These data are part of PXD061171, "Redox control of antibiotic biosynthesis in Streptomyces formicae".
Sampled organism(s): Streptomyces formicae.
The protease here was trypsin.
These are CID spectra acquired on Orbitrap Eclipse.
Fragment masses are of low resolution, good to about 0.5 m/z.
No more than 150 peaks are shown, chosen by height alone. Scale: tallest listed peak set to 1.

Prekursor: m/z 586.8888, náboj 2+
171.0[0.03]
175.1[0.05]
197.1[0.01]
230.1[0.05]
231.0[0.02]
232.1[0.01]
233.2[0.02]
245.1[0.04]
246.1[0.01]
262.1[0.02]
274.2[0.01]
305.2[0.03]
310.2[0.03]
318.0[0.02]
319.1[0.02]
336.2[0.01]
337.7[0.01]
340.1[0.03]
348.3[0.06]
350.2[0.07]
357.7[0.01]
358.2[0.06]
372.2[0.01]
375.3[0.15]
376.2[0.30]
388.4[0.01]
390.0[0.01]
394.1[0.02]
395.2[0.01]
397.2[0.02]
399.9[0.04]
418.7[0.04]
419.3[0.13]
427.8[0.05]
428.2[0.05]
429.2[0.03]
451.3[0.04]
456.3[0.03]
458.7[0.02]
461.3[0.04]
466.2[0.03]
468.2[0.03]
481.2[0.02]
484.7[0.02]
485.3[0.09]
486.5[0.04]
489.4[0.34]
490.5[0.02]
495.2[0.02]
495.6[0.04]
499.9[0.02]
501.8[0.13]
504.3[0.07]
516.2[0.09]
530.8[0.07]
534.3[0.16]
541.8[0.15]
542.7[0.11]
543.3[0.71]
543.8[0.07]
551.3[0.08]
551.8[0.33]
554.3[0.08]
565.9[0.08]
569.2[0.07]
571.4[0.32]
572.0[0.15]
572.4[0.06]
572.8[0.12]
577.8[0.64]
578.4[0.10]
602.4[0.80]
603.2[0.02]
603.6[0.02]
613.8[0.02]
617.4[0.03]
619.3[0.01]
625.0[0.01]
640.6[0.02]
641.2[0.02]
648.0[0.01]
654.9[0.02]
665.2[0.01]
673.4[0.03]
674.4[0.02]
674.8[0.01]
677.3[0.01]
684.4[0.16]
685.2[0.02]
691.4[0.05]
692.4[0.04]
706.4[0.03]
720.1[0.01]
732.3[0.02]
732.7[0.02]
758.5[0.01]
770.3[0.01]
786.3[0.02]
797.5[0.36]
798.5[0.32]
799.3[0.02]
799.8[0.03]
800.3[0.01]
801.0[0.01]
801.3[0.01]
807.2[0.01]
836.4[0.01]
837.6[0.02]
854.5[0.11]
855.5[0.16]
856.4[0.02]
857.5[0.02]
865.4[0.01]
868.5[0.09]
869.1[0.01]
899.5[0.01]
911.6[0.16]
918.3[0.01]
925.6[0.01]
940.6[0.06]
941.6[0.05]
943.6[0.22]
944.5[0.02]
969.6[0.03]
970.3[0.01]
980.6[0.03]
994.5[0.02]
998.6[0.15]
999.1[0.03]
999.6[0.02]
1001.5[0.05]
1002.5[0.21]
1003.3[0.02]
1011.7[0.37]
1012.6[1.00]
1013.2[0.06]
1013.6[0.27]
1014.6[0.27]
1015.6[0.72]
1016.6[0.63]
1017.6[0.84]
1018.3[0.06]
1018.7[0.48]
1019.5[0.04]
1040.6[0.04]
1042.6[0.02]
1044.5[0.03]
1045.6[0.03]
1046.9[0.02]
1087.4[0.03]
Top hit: (+304.21)-ALIPVLSR
Confidence: 99%
Lower-ranked matches: none
Elemental formula: C48[13C]7H98N12[15N]2O13
Protein match: Uncharacterized protein (KY5_0209c, A0A291Q147)
Residues: 127-134
Peak annotations:
ion	m/z
y1	175.1
y3	375.3
y5	571.4
y6	684.4
y7	797.5
b1	376.2
b2	489.4
b3	602.4
b6	911.6
b7	998.6
y3-NH3	358.2
y4-H2O	456.3
y5-NH3	554.3
b7-H2O	980.6
a1	348.3
a2	461.3
precursor-H2O²⁺	577.8
b2 13C	490.5
b3 13C	603.2